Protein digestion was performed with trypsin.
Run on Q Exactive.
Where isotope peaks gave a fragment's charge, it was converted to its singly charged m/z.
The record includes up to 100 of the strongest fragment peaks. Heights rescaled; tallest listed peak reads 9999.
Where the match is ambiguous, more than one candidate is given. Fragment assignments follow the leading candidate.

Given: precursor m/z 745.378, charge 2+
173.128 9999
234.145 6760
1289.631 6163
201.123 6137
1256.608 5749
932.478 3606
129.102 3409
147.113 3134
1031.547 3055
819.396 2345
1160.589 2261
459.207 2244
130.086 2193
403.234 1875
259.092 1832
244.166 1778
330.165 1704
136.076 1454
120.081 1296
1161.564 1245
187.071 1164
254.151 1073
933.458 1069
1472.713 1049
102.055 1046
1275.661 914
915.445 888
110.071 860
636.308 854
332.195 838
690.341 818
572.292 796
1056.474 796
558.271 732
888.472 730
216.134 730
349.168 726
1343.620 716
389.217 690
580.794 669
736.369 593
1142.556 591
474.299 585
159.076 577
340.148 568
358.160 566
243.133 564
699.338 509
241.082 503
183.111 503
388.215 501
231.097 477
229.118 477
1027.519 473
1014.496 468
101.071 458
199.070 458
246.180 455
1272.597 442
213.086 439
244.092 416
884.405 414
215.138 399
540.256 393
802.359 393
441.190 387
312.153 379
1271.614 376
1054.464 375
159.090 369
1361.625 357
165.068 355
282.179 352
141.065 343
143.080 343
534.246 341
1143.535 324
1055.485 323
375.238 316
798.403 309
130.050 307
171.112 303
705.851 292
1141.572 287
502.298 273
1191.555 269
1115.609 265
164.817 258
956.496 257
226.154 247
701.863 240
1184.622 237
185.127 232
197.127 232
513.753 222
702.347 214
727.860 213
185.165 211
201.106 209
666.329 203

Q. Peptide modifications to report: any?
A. No, none.

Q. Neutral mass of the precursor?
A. 1488.741 Da, i.e. (m/z − 1.00728) × 2.

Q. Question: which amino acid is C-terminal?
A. K (lysine).

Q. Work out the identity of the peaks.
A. {"147.113": "y(1)", "234.145": "y(2)", "349.168": "y(3)", "534.246": "y(5)", "690.341": "y(6)", "819.396": "y(7)", "932.478": "y(8)", "1031.547": "y(9)", "1160.589": "y(10)", "580.794": "y(10)^2", "1289.631": "y(11)", "701.863": "y(12)^2", "201.123": "b(2)", "330.165": "b(3)", "459.207": "b(4)", "558.271": "b(5)", "956.496": "b(8)", "1141.572": "b(10)", "1256.608": "b(11)", "1343.620": "b(12)", "129.102": "y(1)-18", "130.086": "y(1)-17", "216.134": "y(2)-18", "802.359": "y(7)-17", "915.445": "y(8)-17", "572.292": "y(10)-17^2", "1271.614": "y(11)-18", "1272.597": "y(11)-17", "636.308": "y(11)-18^2", "183.111": "b(2)-18", "312.153": "b(3)-18", "441.190": "b(4)-18", "540.256": "b(5)-18", "173.128": "a(2)", "736.369": "p-18^2", "215.138": "internal LE-28", "229.118": "internal EV", "231.097": "internal EE-28", "241.082": "internal EE-18", "243.133": "internal LE", "259.092": "internal EE", "340.148": "internal EEV-18", "358.160": "internal EEV", "102.055": "imm E"}

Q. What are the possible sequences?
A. SLEEVIERANDSK
Assignment confidence: near certain, 99%

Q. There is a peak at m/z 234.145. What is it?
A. The peak at m/z 234.145 comes from y(2), that is, the last 2 residues (SK), charge 1+.

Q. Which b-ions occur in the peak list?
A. b2, b3, b4, b5, b8, b10, b11 and b12.

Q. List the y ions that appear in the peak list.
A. y1, y2, y3, y5, y6, y7, y8, y9, y10, y11 and y12.

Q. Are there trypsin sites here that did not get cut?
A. Yes; the enzyme missed 1, after R8.